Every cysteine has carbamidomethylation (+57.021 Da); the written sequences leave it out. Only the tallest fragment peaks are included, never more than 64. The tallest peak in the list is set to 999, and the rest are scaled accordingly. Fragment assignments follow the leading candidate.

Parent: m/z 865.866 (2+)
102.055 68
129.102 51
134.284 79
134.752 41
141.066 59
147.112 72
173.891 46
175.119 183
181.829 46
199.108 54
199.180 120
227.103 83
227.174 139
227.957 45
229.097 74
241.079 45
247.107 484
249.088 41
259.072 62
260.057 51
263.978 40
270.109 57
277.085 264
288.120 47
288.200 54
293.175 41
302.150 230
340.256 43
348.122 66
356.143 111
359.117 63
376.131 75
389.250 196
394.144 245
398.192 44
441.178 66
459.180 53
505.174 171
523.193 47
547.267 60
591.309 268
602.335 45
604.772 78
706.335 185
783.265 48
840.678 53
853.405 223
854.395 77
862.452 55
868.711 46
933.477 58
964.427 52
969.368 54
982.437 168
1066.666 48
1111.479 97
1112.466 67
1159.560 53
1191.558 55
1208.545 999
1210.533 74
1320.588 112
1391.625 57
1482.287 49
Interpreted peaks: 175.119 y1 +R, 288.200 y2 +L, 389.250 y3 +T, 591.309 y5 +SD, 706.335 y6 +D, 853.405 y7 +F, 982.437 y8 +E, 1111.479 y9 +E, 1208.545 y10 +P, 604.772 y10^2+, 247.107 b2 +(+27.99)-FA, 394.144 b3 +M(+15.99), 523.193 b4 +E, 964.427 y8-H2O, 229.097 b2-H2O, 376.131 b3-H2O, 505.174 b4-H2O, 199.108 internal EP-CO, 227.103 internal EP, 249.088 internal M(+15.99)E-CO, 259.072 internal M(+15.99)E-H2O, 277.085 internal M(+15.99)E, 348.122 internal AM(+15.99)E, 356.143 internal EPE, 102.055 immonium E
Ranked matches:
1. (+27.99)-FAM(+15.99)EPEEFDSDTLR, 65%
2. none of these, 35%
Neutral mass: 1729.717 Da

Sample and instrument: The sample is from Homo sapiens. Sample details: strain: VCaP; material: prostate cancer cell line. Protease for the digest: trypsin. Note that the data were acquired on Q Exactive Plus with HCD fragmentation.